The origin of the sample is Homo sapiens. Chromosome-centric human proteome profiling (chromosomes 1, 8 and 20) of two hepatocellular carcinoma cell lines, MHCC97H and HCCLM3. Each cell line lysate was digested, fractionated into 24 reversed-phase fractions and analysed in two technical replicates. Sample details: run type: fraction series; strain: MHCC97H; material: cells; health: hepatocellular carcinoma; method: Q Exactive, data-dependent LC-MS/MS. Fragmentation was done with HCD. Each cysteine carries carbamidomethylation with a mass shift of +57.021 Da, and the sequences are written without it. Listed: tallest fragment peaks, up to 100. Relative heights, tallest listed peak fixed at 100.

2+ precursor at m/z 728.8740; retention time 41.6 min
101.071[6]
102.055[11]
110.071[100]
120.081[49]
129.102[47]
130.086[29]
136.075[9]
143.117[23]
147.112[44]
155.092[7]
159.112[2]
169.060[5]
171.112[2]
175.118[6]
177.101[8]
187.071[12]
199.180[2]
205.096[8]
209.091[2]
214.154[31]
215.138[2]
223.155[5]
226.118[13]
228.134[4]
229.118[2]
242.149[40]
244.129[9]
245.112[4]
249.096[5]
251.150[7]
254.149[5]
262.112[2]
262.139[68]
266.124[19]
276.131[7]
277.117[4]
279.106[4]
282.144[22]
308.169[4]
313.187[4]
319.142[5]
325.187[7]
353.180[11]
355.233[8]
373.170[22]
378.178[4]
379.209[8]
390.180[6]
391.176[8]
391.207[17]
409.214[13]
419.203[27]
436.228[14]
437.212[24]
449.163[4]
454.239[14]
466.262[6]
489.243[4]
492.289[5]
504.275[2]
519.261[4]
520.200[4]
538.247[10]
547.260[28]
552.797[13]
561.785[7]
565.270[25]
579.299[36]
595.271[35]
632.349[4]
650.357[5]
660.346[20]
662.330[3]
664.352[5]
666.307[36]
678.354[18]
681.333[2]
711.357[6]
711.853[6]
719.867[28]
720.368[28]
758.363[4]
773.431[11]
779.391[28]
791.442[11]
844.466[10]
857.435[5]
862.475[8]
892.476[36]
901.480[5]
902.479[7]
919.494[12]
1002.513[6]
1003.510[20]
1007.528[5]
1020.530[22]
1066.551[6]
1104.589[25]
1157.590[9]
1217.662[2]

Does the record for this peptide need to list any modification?
Nope.

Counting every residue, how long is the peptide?
13 residues in total.

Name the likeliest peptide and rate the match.
1) EGLHQLLAGFEDK [0.99]

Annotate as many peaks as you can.
m/z 101.071: immonium Q
m/z 102.055: a1
m/z 110.071: immonium H
m/z 120.081: immonium F
m/z 129.102: y1-H2O
m/z 130.086: y1-NH3
m/z 143.117: int. GL-CO
m/z 147.112: y1
m/z 169.060: b2-H2O
m/z 171.112: int. GL
m/z 177.101: int. GF-CO
m/z 187.071: b2
m/z 205.096: int. GF
m/z 214.154: int. QL-CO
m/z 223.155: int. LH-CO
m/z 242.149: int. QL
m/z 244.129: y2-H2O
m/z 245.112: y2-NH3
m/z 251.150: int. LH
m/z 262.139: y2
m/z 266.124: int. HQ
m/z 276.131: int. AGF
m/z 277.117: int. FE
m/z 282.144: b3-H2O
m/z 308.169: int. GLH
m/z 355.233: int. QLL
m/z 373.170: y3-H2O
m/z 379.209: int. LHQ
m/z 419.203: b4-H2O
m/z 436.228: int. GLHQ
m/z 437.212: b4
m/z 449.163: int. GFED
m/z 492.289: int. LHQL
m/z 538.247: y4
m/z 547.260: b5-H2O
m/z 565.270: b5
m/z 579.299: y10 2+
m/z 595.271: y5
m/z 650.357: a6
m/z 660.346: b6-H2O
m/z 664.352: y12 2+
m/z 666.307: y6
m/z 678.354: b6
m/z 719.867: prec-H2O 2+
m/z 720.368: prec-H2O 2+ M+1
m/z 773.431: b7-H2O
m/z 779.391: y7
m/z 791.442: b7
m/z 844.466: b8-H2O
m/z 862.475: b8
m/z 892.476: y8
m/z 901.480: b9-H2O
m/z 919.494: b9
m/z 1002.513: y9-H2O
m/z 1003.510: y9-NH3
m/z 1020.530: y9
m/z 1157.590: y10

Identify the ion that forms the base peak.
m/z 110.071 represents immonium H, namely the immonium ion of histidine.